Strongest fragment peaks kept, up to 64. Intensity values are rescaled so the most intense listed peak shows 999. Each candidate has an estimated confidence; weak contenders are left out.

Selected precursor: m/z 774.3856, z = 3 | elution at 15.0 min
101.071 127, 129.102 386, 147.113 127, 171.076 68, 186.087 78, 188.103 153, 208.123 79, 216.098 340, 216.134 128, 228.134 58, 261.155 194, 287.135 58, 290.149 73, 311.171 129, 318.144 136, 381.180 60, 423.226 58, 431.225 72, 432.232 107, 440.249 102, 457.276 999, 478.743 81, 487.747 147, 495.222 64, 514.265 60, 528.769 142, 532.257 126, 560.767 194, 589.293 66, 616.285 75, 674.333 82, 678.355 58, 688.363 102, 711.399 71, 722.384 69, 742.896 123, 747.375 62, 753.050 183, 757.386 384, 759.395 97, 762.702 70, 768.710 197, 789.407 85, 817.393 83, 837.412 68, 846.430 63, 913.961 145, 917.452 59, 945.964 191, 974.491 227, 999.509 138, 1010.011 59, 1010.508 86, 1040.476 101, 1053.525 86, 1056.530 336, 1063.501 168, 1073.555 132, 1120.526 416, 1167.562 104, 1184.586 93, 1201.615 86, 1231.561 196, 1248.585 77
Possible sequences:
- NTSKGTVTGQVQGPEDKVNSM(ox)K, very high, 99%
Modified residues: oxidation on M21
Error: +0.9 ppm
Intensity explained: 66%
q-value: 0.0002
Protein's organism: Homo sapiens
Measured neutral mass: 2320.135 Da
Peak labels: y1 = 147.113, y3 = 381.180, y4 = 495.222, y6 = 722.384, y7 = 837.412, y9 = 1063.501, y9++ = 532.257, y10 = 1120.526, y10++ = 560.767, y11 = 1248.585, y12++ = 674.333, y15++ = 817.393, y17++ = 917.452, y18++ = 945.964, y19++ = 1010.011, y20++ = 1053.525, b2 = 216.098, b4 = 431.225, b6 = 589.293, b7 = 688.363, b8 = 789.407, b9 = 846.430, b10 = 974.491, b10++ = 487.747, b11 = 1073.555, b12 = 1201.615, b18++ = 913.961, y1-H2O = 129.102, y9-CH4SO = 999.509, y11-NH3 = 1231.561, y11-NH3++ = 616.285, b10-H2O++ = 478.743, b11-NH3 = 1056.530, b11-NH3++ = 528.769, b12-NH3 = 1184.586, a2 = 188.103, precursor-CH4SO+++ = 753.050, precursor-NH3+++ = 768.710, int GQ = 186.087, int SK = 216.134, int QV = 228.134, int TGQ = 287.135, imm Q = 101.071, y19++ M+1 = 1010.508

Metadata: Organism(s): Homo sapiens. Sample details: material: right atrium biopsy; clinical group: mitral valve regurgitation; fraction: 6. The digest was prepared with trypsin. Instrument = Q Exactive; fragmentation = HCD.